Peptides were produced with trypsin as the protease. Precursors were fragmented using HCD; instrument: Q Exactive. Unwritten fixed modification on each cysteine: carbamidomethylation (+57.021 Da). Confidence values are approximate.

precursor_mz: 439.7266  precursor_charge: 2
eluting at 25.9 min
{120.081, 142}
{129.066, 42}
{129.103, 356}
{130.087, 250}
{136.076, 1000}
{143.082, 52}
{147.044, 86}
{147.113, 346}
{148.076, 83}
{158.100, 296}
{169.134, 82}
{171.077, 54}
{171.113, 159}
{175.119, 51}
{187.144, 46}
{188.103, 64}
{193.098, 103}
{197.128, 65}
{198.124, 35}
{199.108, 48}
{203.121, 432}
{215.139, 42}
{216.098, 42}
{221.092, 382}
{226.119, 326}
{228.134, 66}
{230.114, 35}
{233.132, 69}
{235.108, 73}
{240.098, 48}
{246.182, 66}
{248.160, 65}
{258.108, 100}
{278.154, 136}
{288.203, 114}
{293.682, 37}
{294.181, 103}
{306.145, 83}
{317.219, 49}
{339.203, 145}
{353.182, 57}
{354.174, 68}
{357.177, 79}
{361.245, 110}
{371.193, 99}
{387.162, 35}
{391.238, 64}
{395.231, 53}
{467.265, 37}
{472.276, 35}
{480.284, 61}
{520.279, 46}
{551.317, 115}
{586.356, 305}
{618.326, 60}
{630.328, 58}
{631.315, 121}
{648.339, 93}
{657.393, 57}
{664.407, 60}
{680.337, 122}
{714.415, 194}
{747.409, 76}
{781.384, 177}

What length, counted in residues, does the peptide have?
Number of residues: 7.

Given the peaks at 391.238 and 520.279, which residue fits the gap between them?
The interval measures 129.041 and matches glutamate (E), residue mass 129.043.

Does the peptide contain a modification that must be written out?
No reportable modification.

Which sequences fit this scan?
MVQEIMK
ID confidence: firm, 99%

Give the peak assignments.
y1 = 147.113, y2 = 278.154, y3 = 391.238, y4 = 520.279, y5 = 648.339, y6 = 747.409, y1-H2O = 129.103, y1-NH3 = 130.087, y5-H2O = 630.328, y5-NH3 = 631.315, a2 = 203.121, int QEI-H2O = 353.182, int VQE = 357.177, int QEI = 371.193

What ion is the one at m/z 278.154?
m/z 278.154 corresponds to y2, i.e. the last 2 residues (MK), charge 1+.

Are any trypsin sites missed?
None.

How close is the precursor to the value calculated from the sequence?
theoretical_mz=439.7273; error=-1.7 ppm.